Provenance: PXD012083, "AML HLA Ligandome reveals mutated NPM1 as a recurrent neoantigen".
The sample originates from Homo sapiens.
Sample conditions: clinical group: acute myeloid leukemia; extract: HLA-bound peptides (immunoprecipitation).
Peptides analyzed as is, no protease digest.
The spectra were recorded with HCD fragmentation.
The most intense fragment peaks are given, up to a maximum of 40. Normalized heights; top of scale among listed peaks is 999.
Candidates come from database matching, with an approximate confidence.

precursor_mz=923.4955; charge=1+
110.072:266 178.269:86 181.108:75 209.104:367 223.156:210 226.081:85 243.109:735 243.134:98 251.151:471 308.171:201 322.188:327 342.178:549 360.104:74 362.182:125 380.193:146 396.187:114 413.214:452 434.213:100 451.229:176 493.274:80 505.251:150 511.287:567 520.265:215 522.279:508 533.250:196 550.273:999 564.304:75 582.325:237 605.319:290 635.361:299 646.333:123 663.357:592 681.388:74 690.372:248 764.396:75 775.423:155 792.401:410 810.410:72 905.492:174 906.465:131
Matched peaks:
ion	m/z
y4	511.287
y5	582.325
y6	681.388
b2	243.109
b3	342.178
b4	413.214
b5	550.273
b6	663.357
b7	792.401
y2-H2O	243.134
y4-H2O	493.274
b4-NH3	396.187
b5-NH3	533.250
b6-NH3	646.333
a5	522.279
a6	635.361
prec-H2O	905.492
prec-NH3	906.465
int AH-CO	181.108
int AH	209.104
int HL-CO	223.156
int HL	251.151
int VAH	308.171
int AHL	322.188
int HLE-H2O	362.182
int HLE	380.193
int AHLE	451.229
imm(H)	110.072
Suggested sequence: NQVAHLEL (near certain, 99%)
Mods: none; Elemental formula: C40H66N12O13; Theoretical neutral mass: 922.4872 Da; Matched intensity: 84%; Backbone bonds with an ion: 6 of 7; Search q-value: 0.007; Protein's organism: Homo sapiens; Measured neutral mass: 922.488 Da; Order taken from the database: N1-Q2